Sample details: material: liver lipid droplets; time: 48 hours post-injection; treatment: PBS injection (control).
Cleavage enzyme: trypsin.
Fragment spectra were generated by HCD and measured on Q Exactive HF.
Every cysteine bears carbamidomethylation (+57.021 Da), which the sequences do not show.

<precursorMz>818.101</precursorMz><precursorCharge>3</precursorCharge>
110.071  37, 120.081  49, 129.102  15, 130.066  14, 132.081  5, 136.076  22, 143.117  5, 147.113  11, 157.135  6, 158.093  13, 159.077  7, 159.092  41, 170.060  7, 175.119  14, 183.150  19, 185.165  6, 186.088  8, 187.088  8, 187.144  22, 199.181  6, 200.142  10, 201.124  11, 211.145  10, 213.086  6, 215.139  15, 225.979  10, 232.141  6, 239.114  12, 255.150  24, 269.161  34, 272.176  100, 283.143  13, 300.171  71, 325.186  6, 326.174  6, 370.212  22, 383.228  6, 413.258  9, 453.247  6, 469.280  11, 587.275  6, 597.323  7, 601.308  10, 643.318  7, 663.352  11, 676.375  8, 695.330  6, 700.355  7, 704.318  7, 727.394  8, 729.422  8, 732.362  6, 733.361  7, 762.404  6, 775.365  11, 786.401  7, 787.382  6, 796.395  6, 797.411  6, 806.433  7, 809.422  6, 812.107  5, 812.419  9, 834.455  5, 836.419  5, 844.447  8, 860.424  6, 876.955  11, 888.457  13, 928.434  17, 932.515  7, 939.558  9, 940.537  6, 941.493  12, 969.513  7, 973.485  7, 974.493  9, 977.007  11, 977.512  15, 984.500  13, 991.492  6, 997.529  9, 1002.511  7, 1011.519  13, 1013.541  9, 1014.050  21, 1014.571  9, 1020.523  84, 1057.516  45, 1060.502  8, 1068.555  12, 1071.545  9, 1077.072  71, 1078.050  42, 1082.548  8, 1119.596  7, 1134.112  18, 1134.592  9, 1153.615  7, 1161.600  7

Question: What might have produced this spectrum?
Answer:
#1 WLISAEDALQRPLDDFIVTHL | 99%

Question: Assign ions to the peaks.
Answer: y2 (269.161), y3 (370.212), y4 (469.280), y6 (729.422), y7 (844.447), y11^2+ (663.352), y12^2+ (727.394), y15^2+ (876.955), y16^2+ (941.493), y17^2+ (977.007), y18^2+ (1020.523), y19^2+ (1077.072), b2 (300.171), b3 (413.258), b6 (700.355), y18-H2O^2+ (1011.519), y19-NH3^2+ (1068.555), b14-NH3^2+ (796.395), a2 (272.176), p-H2O^3+ (812.107), p-NH3^3+ (812.419), internal-SA (159.077), internal-PL-CO (183.150), internal-IS (201.124), internal-PL (211.145), internal-TH (239.114), internal-PLD (326.174), imm H (110.071), imm F (120.081), imm W (159.092), y17^2+ M+1 (977.512)

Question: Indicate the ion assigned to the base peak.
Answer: It is a2 at m/z 272.176: the first 2 residues (WL), charge 1+, minus CO.

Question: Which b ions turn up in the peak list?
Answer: b2, b3 and b6.

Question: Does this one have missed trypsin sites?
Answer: No.